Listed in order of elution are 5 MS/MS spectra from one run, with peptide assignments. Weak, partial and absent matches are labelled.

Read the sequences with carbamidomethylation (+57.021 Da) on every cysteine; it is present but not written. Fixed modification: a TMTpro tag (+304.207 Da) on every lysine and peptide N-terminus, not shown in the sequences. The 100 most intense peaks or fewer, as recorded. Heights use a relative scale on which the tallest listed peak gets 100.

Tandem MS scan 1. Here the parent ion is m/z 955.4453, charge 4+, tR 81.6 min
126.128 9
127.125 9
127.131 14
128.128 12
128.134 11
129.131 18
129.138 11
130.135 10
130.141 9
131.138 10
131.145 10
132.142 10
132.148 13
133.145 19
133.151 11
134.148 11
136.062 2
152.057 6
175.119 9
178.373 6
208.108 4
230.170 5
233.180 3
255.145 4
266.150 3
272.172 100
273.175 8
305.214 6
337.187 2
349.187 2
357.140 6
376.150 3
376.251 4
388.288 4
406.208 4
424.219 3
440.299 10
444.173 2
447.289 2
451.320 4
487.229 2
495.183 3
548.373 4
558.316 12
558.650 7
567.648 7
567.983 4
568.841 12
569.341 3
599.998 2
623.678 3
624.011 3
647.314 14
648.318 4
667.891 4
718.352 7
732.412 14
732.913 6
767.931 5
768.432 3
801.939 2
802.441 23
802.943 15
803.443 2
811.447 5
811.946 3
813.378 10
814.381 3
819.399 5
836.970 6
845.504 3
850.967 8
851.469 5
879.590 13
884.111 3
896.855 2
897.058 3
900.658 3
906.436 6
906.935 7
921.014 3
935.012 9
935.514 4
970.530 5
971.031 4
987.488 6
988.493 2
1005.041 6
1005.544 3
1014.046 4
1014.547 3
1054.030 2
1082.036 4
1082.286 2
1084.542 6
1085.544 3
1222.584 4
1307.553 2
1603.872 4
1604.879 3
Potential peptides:
- AAKPCPTEAS(ph)PPAASPSGDSS(ph)PPATAPYDPR: low
- AAKPCPTEAS(ph)PPAAS(ph)PSGDSSPPATAPYDPR: very low
- AAKPCPTEAS(ph)PPAASPSGDS(ph)SPPATAPYDPR: very low
- AAKPCPTEAS(ph)PPAASPS(ph)GDSSPPATAPYDPR: very low
Protein: Zinc finger CCCH domain-containing protein 4 (Zc3h4, Q6ZPZ3) | Location: 1095-1125
Ion assignments (best match): [(272.172, "y2+"), (802.441, "b10-H3PO4++"), (133.145, "reporter"), (129.131, "reporter"), (802.943, "b10-H3PO4++ 13C"), (732.412, "b8++"), (647.314, "y5+"), (127.131, "reporter"), (132.148, "reporter"), (879.590, "b3+"), (568.841, "b5++"), (128.128, "reporter"), (129.138, "reporter"), (134.148, "reporter"), (133.151, "reporter"), (128.134, "reporter"), (131.138, "reporter"), (130.135, "reporter"), (440.299, "b3++"), (131.145, "reporter"), (132.142, "reporter"), (130.141, "reporter"), (127.125, "reporter"), (126.128, "reporter"), (935.012, "b13-H3PO4++"), (175.119, "y1+"), (850.967, "b11-H3PO4++"), (273.175, "y2+ 13C"), (718.352, "y6+"), (732.913, "b8++ 13C"), (357.140, "internal PSGD"), (1084.542, "y10+"), (305.214, "cleaved tag"), (987.488, "y9+"), (851.469, "b11-H3PO4++ 13C"), (970.530, "b14-H3PO4++"), (767.931, "b9++"), (819.399, "y7+"), (935.514, "b13-H3PO4++ 13C"), (1603.872, "b10-H3PO4+"), (971.031, "b14-H3PO4++ 13C"), (255.145, "y2-NH3+"), (376.251, "b1+"), (667.891, "b7++"), (1014.046, "b15-H3PO4++"), (648.318, "y5+ 13C"), (1014.547, "b15-H3PO4++ 13C"), (1085.544, "y10+ 13C"), (266.150, "internal PPA"), (376.150, "internal PYD"), (424.219, "internal PPAAS"), (768.432, "b9++ 13C"), (1604.879, "b10-H3PO4+ 13C"), (569.341, "b5++ 13C"), (337.187, "internal PPAA"), (1054.030, "b15-H2O++"), (988.493, "y9+ 13C"), (447.289, "b2+"), (803.443, "b10-H3PO4++ 13C2"), (444.173, "internal PSGDS")]

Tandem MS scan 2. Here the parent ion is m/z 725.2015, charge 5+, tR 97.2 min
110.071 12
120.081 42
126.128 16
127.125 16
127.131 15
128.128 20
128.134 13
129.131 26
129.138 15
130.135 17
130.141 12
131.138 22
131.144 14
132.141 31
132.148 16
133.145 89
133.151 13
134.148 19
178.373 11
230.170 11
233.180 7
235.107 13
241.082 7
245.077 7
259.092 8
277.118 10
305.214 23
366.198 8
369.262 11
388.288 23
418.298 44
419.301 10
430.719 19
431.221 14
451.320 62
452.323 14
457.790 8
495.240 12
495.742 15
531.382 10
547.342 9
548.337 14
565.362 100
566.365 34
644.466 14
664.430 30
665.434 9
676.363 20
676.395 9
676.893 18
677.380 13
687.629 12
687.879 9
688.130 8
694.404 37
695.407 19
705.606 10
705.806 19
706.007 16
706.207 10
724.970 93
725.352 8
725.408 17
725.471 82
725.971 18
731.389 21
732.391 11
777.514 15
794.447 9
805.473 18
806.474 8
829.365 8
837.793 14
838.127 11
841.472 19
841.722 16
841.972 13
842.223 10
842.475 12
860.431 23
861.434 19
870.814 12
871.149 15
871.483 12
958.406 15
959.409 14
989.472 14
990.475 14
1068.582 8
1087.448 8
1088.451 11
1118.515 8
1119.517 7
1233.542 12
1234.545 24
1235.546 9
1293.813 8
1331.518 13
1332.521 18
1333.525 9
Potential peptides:
- KPSELNGEASKS(ph)QEMVHLVNK: low
- KPSELNGEAS(ph)KSQEMVHLVNK: very low
Protein: CD44 antigen (Cd44, P15379) | Location: 731-751
Ion assignments (best match): [(565.362, "y2+"), (133.145, "reporter"), (451.320, "y1+"), (566.365, "y2+ 13C"), (132.141, "reporter"), (664.430, "y3+"), (129.131, "reporter"), (305.214, "cleaved tag"), (131.138, "reporter"), (128.128, "reporter"), (134.148, "reporter"), (705.806, "p-H3PO4^5 13C"), (130.135, "reporter"), (127.125, "reporter"), (706.007, "p-H3PO4^5 13C2"), (126.128, "reporter"), (132.148, "reporter"), (127.131, "reporter"), (129.138, "reporter"), (777.514, "y4+"), (452.323, "y1+ 13C"), (131.144, "reporter"), (548.337, "y2-NH3+"), (128.134, "reporter"), (133.151, "reporter"), (130.141, "reporter"), (110.071, "H immonium"), (369.262, "b1++"), (705.606, "p-H3PO4^5"), (706.207, "p-H3PO4^5 13C3"), (665.434, "y3+ 13C"), (457.790, "y5++")]

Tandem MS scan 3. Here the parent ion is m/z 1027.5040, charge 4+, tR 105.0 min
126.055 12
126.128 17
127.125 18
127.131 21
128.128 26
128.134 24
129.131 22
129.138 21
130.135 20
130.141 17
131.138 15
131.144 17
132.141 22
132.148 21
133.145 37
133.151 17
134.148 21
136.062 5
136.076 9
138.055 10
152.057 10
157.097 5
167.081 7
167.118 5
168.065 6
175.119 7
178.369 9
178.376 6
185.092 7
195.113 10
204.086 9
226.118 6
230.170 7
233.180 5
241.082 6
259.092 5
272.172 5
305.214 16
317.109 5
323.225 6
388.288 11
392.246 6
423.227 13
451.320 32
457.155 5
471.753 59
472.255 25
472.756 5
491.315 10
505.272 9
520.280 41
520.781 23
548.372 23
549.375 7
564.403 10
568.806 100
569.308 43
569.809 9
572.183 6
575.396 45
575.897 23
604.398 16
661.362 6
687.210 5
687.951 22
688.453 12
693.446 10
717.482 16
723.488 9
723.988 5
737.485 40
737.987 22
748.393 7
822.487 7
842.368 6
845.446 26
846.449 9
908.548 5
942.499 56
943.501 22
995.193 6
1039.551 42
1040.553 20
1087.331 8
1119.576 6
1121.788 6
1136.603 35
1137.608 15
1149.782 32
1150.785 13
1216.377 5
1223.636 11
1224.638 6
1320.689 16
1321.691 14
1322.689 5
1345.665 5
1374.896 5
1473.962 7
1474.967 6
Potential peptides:
- SVLLKPQVPEDDDDS(ph)DTDEPSPPPPSGVATSAR: medium
- SVLLKPQVPEDDDDSDT(ph)DEPSPPPPSGVATSAR: very low
Protein: MLX-interacting protein (Mlxip, Q2VPU4) | Location: 19-51
Ion assignments (best match): [(568.806, "y12++"), (471.753, "y10++"), (942.499, "y10+"), (575.396, "b5++"), (569.308, "y12++ 13C"), (1039.551, "y11+"), (520.280, "y11++"), (737.485, "b8++"), (133.145, "reporter"), (1136.603, "y12+"), (1149.782, "b5+"), (128.128, "reporter"), (845.446, "y9+"), (472.255, "y10++ 13C"), (128.134, "reporter"), (520.781, "y11++ 13C"), (575.897, "b5++ 13C"), (737.987, "b8++ 13C"), (129.131, "reporter"), (132.141, "reporter"), (687.951, "b7++"), (943.501, "y10+ 13C"), (132.148, "reporter"), (134.148, "reporter"), (129.138, "reporter"), (127.131, "reporter"), (1040.553, "y11+ 13C"), (130.135, "reporter"), (127.125, "reporter"), (130.141, "reporter"), (133.151, "reporter"), (131.144, "reporter"), (126.128, "reporter"), (1320.689, "y14+"), (305.214, "cleaved tag"), (604.398, "b3+"), (717.482, "b4+"), (1137.608, "y12+ 13C"), (131.138, "reporter"), (1321.691, "y14+ 13C"), (1150.785, "b5+ 13C"), (423.227, "y9++"), (688.453, "b7++ 13C"), (1223.636, "y13+"), (491.315, "b2+"), (195.113, "internal PP"), (505.272, "y5+"), (846.449, "y9+ 13C"), (569.809, "y12++ 13C2"), (748.393, "y8+"), (167.081, "internal PS-H2O"), (185.092, "internal PS"), (175.119, "y1+"), (1473.962, "b8+"), (392.246, "b1+"), (1121.788, "a5+"), (572.183, "internal PEDDD"), (1474.967, "b8+ 13C"), (226.118, "internal PQ"), (1224.638, "y13+ 13C"), (661.362, "y7+"), (1119.576, "y12-NH3+"), (472.756, "y10++ 13C2"), (1374.896, "b7+"), (687.210, "internal PEDDDD"), (457.155, "internal PEDD"), (1322.689, "y14+ 13C2"), (157.097, "internal GV"), (167.118, "internal PP-CO")]

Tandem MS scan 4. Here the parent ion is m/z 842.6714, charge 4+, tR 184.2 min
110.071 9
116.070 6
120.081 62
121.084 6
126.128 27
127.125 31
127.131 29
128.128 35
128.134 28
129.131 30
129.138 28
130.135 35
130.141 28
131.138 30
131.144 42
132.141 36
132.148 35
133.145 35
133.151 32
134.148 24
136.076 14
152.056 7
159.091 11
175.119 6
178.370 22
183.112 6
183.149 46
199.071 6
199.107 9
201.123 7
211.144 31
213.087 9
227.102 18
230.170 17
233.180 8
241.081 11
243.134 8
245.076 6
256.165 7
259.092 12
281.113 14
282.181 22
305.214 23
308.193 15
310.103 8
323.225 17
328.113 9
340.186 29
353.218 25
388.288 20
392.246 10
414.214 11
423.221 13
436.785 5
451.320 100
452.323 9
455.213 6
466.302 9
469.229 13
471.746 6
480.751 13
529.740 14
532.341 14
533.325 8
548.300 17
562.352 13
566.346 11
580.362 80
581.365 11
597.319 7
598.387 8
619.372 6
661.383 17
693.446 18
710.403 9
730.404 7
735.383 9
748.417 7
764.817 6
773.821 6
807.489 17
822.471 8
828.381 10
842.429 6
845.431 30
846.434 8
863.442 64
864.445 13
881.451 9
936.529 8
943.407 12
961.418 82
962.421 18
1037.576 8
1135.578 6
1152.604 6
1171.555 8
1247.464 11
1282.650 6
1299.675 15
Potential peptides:
- SSS(ph)LSDPLEESSPIAAIFDTENLEK: low
- SS(ph)SLSDPLEESSPIAAIFDTENLEK: low
Protein: Desmoplakin (Dsp, E9Q557) | Location: 2618-2642
Ion assignments (best match): [(451.320, "y1+"), (961.418, "b6+"), (580.362, "y2+"), (863.442, "b6-H3PO4+"), (120.081, "F immonium"), (183.149, "internal PL-CO"), (131.144, "reporter"), (132.141, "reporter"), (133.145, "reporter"), (128.128, "reporter"), (132.148, "reporter"), (130.135, "reporter"), (133.151, "reporter"), (127.125, "reporter"), (211.144, "internal PL"), (131.138, "reporter"), (129.131, "reporter"), (127.131, "reporter"), (340.186, "internal PLE"), (130.141, "reporter"), (128.134, "reporter"), (129.138, "reporter"), (126.128, "reporter"), (353.218, "internal PIAA"), (134.148, "reporter"), (305.214, "cleaved tag"), (282.181, "internal PIA"), (693.446, "y3+"), (962.421, "b6+ 13C"), (807.489, "y4+"), (661.383, "b4-H3PO4+"), (548.300, "b3-H3PO4+"), (1299.675, "y8+"), (469.229, "internal PLEE"), (562.352, "y2-H2O+"), (864.445, "b6-H3PO4+ 13C"), (943.407, "b6-H2O+"), (259.092, "internal EE"), (581.365, "y2+ 13C"), (241.081, "internal EE-H2O"), (828.381, "b5-H2O+"), (392.246, "b1+"), (466.302, "internal PIAAI"), (213.087, "internal DP"), (452.323, "y1+ 13C"), (243.134, "internal LE"), (1171.555, "b8+"), (1037.576, "y6+"), (936.529, "y5+"), (201.123, "internal LS"), (748.417, "b5-H3PO4+"), (256.165, "internal IAA"), (1152.604, "y7+"), (121.084, "F immonium 13C"), (1135.578, "y7-NH3+"), (1282.650, "y8-NH3+"), (455.213, "internal DPLE"), (183.112, "internal LS-H2O")]

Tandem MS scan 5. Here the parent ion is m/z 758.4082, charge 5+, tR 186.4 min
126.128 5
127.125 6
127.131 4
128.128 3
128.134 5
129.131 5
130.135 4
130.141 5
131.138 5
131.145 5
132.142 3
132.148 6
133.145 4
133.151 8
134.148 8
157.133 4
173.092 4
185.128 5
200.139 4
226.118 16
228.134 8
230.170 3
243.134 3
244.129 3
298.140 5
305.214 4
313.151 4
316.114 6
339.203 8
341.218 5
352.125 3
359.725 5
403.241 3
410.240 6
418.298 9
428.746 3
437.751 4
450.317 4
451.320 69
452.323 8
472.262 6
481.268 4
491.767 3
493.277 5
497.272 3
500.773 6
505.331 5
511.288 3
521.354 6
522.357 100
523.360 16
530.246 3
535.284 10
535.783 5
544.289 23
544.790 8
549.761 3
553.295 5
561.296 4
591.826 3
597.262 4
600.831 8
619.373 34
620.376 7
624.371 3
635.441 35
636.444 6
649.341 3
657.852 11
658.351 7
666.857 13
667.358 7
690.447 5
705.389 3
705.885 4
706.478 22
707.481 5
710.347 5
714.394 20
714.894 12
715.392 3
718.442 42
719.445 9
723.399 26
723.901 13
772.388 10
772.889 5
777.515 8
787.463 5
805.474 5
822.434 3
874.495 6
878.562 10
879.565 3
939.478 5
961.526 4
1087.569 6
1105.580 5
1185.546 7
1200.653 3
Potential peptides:
- LSNVSS(ph)SGSINLLESPQLATLAEDVTAALAK: medium
- LSNVSSS(ph)GSINLLESPQLATLAEDVTAALAK: very low
Protein: Microtubule-associated protein 2 (Map2, P20357) | Location: 1795-1825
Ion assignments (best match): [(522.357, "y2+"), (451.320, "y1+"), (718.442, "b4+"), (635.441, "y3+"), (619.373, "b3+"), (706.478, "y4+"), (226.118, "internal PQ"), (523.360, "y2+ 13C"), (878.562, "y6+"), (719.445, "b4+ 13C"), (418.298, "b1+"), (777.515, "y5+"), (133.151, "reporter"), (134.148, "reporter"), (339.203, "internal PQL"), (228.134, "internal IN"), (452.323, "y1+ 13C"), (1185.546, "b9-H2O+"), (620.376, "b3+ 13C"), (127.125, "reporter"), (636.444, "y3+ 13C"), (132.148, "reporter"), (874.495, "b6-H3PO4+"), (410.240, "internal PQLA"), (316.114, "internal AED"), (130.141, "reporter"), (341.218, "internal INL"), (131.138, "reporter"), (505.331, "b2+"), (805.474, "b5+"), (128.134, "reporter"), (690.447, "a4+"), (131.145, "reporter"), (126.128, "reporter"), (129.131, "reporter"), (707.481, "y4+ 13C"), (1105.580, "b9-H3PO4+"), (185.128, "internal LA"), (787.463, "b5-H2O+"), (127.131, "reporter"), (313.151, "internal SPQ"), (133.145, "reporter"), (157.133, "internal LA-CO"), (173.092, "internal AT"), (130.135, "reporter"), (200.139, "internal IN-CO"), (305.214, "cleaved tag"), (961.526, "b7-H3PO4+"), (128.128, "reporter"), (244.129, "internal TAA"), (879.565, "y6+ 13C"), (132.142, "reporter"), (624.371, "internal PQLATL"), (243.134, "internal LE"), (511.288, "internal PQLAT")]

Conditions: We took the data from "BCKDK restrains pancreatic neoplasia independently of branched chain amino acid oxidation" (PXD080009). Species sampled: Mus musculus. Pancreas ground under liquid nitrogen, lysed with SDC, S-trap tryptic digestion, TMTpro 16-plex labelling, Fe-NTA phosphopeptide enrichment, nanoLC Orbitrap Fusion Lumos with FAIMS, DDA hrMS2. Sample conditions: material: pancreas tissue; extract: phosphopeptide enrichment (Fe-NTA). The sample was digested using trypsin. MS instrument: Orbitrap Fusion Lumos | fragmentation: HCD.